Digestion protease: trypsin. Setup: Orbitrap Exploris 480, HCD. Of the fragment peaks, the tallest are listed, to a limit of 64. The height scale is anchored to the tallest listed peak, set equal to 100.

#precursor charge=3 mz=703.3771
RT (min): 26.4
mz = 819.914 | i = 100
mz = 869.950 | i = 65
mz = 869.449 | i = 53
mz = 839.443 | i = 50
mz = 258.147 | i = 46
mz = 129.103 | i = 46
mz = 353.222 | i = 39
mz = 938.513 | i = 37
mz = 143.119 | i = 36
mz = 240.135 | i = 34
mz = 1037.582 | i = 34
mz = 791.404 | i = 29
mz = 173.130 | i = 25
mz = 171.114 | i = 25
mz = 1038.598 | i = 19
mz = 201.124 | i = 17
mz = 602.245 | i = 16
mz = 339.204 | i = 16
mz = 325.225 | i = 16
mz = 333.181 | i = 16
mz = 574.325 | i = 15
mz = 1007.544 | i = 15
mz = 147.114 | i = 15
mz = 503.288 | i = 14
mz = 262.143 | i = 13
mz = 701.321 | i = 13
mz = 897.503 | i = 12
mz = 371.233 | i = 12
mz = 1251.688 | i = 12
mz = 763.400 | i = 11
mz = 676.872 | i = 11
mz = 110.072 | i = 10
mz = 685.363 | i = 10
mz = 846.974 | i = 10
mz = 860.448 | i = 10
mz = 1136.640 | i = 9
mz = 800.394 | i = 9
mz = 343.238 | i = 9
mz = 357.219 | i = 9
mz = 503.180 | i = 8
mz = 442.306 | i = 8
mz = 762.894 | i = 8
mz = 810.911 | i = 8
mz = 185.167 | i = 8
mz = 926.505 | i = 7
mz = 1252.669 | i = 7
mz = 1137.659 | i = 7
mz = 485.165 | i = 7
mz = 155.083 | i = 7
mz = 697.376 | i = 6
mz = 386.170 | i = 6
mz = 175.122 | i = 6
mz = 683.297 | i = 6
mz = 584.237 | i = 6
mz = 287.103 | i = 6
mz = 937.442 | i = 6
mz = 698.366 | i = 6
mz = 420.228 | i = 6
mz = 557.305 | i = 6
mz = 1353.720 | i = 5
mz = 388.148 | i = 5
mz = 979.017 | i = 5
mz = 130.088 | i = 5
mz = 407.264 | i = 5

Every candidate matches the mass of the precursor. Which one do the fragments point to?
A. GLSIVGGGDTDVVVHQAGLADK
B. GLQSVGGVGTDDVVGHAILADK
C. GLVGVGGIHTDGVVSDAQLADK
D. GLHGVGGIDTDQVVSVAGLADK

A
Matched fragment ions of the b and y series: 19 for A, 6 for B, 5 for C and 6 for D.

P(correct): 99%
Ions assigned: 110.072 = imm. H | 129.103 = y1-H2O | 130.088 = y1-NH3 | 143.119 = a2 | 147.114 = y1 | 171.114 = b2 | 173.130 = internal LS-CO | 201.124 = internal LS | 240.135 = b3-H2O | 258.147 = b3 | 262.143 = y2 | 287.103 = internal GGGD | 333.181 = y3 | 343.238 = a4 | 353.222 = b4-H2O | 357.219 = internal SIVG | 371.233 = b4 | 420.228 = y8++ | 503.288 = y5 | 557.305 = y6-NH3 | 574.325 = y6 | 676.872 = y13++ | 685.363 = y7-NH3 | 697.376 = parent-H2O+++ | 762.894 = y15++ | 763.400 = y15++ M+1 | 791.404 = y16++ | 810.911 = y17-H2O++ | 819.914 = y17++ | 839.443 = y8 | 860.448 = y18-H2O++ | 869.449 = y18++ | 869.950 = y18++ M+1 | 938.513 = y9 | 1037.582 = y10 | 1136.640 = y11 | 1251.688 = y12